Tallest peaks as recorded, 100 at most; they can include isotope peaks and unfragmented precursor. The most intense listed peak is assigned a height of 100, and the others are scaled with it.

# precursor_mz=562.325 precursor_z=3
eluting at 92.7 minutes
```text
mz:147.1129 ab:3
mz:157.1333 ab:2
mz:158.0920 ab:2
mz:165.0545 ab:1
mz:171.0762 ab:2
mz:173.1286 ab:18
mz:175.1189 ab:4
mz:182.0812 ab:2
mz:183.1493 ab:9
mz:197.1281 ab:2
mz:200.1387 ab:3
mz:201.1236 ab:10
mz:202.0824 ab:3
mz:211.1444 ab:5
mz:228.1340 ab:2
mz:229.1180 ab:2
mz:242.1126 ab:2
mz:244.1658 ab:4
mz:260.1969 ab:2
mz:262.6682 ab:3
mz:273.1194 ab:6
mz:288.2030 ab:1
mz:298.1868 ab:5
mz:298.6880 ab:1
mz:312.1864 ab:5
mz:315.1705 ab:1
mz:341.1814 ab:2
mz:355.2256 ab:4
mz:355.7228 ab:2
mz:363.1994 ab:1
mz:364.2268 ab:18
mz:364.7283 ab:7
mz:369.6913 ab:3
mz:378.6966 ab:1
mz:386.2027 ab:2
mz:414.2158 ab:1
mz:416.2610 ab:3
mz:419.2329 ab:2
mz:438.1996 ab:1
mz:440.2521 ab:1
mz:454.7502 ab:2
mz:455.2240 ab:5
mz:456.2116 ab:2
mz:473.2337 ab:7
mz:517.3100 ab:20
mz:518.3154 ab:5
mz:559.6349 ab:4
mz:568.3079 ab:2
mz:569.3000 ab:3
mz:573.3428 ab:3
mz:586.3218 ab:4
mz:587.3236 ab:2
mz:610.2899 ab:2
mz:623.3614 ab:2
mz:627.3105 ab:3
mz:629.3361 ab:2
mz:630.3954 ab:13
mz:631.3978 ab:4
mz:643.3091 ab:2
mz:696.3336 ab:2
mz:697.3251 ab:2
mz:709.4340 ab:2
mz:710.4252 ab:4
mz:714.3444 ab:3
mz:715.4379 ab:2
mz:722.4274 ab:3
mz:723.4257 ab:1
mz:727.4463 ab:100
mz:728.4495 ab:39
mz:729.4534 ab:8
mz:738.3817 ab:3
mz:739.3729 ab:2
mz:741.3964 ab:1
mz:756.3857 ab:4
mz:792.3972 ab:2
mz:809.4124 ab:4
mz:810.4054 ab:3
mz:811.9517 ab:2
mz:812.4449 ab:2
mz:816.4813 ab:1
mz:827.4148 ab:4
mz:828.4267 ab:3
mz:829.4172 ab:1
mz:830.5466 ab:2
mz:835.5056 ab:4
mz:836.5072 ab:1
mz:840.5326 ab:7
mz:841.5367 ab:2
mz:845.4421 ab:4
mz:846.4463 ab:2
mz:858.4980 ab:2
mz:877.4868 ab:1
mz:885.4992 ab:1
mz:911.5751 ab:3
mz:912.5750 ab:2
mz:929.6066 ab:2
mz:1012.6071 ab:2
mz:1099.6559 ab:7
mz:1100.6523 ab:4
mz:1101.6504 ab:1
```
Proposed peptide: SLSNAISTALPLTQLR (0.99)
Formula: C73H129N21O24
Backbone bonds with an ion: 12 of 15
Organism: Homo sapiens
Peak identities:
158.0920  y1-NH3
173.1286  a2
175.1189  y1
183.1493  internal LP-CO
201.1236  b2
202.0824  internal SN
211.1444  internal LP
273.1194  internal SNA
288.2030  y2
355.2256  y6-H2O(2+)
364.2268  y6(2+)
364.7283  y6(2+)+i
386.2027  internal LSNA
416.2610  y3
440.2521  internal PLTQ
455.2240  b5-H2O
456.2116  b5-NH3
473.2337  b5
517.3100  y4
518.3154  y4+i
568.3079  b6-H2O
569.3000  b6-NH3
586.3218  b6
587.3236  b6+i
630.3954  y5
631.3978  y5+i
709.4340  y6-H2O
710.4252  y6-NH3
727.4463  y6
728.4495  y6+i
729.4534  y6+2i
756.3857  b8-H2O
840.5326  y7
841.5367  y7+i
845.4421  b9
846.4463  b9+i
911.5751  y8
912.5750  y8+i
1012.6071  y9
1099.6559  y10
1100.6523  y10+i
1101.6504  y10+2i

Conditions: The sample comes from Homo sapiens. The sample: strain: NB4; material: cells; medium: RPMI-1640; method: label-free nanoLC-MS/MS, Q Exactive, Top10 HCD. These are HCD spectra.